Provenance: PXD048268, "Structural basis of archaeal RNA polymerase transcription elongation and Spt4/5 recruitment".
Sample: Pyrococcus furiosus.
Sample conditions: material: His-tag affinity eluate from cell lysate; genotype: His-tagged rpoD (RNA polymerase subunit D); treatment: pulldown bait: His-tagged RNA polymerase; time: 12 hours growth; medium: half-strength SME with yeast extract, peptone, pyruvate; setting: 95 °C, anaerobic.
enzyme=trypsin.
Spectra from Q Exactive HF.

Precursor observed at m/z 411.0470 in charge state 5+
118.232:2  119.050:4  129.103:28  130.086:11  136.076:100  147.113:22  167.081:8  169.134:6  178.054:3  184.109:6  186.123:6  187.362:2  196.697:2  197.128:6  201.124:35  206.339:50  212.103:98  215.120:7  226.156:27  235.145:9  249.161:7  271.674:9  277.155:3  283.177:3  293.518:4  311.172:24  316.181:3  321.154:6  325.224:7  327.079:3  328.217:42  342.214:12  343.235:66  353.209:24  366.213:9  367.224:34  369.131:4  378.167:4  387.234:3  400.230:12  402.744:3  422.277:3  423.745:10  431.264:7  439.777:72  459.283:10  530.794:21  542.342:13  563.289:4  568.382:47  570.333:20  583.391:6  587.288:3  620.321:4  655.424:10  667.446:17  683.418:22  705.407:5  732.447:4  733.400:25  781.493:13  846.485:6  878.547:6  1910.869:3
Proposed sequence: RKDGILYVDIPNVPKPVK
Probability correct: 99%
Elemental formula: C95H159N25O25
Monoisotopic mass: 2050.1939 Da
Share of listed intensity explained: 67%
Backbone bonds with an ion: 11 of 17
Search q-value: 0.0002
Protein: DNA-directed RNA polymerase subunit beta (PF1564, Q8U0M3)
Marked peaks:
m/z 129.103: y1-H2O
m/z 130.086: y1-NH3
m/z 136.076: immonium Y
m/z 147.113: y1
m/z 169.134: VP-CO internal
m/z 184.109: PN-CO internal
m/z 197.128: VP internal
m/z 212.103: PN internal
m/z 226.156: PK internal
m/z 277.155: b5-NH3(2+)
m/z 293.518: y8(3+)
m/z 311.172: PNV internal
m/z 325.224: y3-H2O
m/z 342.214: b6(2+)
m/z 343.235: y3
m/z 378.167: YVD internal
m/z 400.230: b3
m/z 422.277: VPKP internal
m/z 423.745: b7(2+)
m/z 431.264: y8-NH3(2+)
m/z 439.777: y8(2+)
m/z 530.794: b9(2+)
m/z 542.342: a5
m/z 568.382: y5
m/z 570.333: b5
m/z 655.424: a6
m/z 667.446: y6
m/z 683.418: b6
m/z 781.493: y7
m/z 846.485: b7
m/z 878.547: y8